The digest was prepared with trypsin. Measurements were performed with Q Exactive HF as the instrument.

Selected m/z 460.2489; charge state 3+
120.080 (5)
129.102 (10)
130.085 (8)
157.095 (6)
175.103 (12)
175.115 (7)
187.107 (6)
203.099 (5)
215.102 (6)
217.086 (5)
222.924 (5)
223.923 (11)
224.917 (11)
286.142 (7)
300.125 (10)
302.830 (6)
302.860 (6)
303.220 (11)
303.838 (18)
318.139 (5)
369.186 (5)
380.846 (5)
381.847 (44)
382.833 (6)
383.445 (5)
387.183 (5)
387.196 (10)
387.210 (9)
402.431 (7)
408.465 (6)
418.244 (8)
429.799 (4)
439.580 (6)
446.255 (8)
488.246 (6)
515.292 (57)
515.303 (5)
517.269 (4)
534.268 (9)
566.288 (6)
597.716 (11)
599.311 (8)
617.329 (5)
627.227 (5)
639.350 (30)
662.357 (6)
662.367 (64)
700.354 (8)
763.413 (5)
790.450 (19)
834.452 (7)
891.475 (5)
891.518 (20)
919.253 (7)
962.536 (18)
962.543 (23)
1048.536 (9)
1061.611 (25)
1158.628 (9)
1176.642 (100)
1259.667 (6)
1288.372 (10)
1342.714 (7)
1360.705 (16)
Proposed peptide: TTDVATKFPDRK [very high, 99%]
Modified residues: none
Error: -0.3 ppm
Neutral mass: 1377.725 Da
Residues whose order the peaks leave open: R11-K12
What each peak is: 1176.642: y10, 662.367: y5, 515.292: y4, 639.350: y11^2, 1061.611: y9, 962.543: y8, 891.518: y7, 790.450: y6, 303.220: y2, 129.102: y1-18, 300.125: b3-18, 1158.628: y10-18, 130.085: y1-17, 700.354: b7-17, 446.255: y7^2, 418.244: y3, 286.142: internal DVA, 1259.667: y11-18, 215.102: internal DV, 187.107: internal DV-28, 120.080: Imm-F, 369.186: internal PDR, 203.099: b2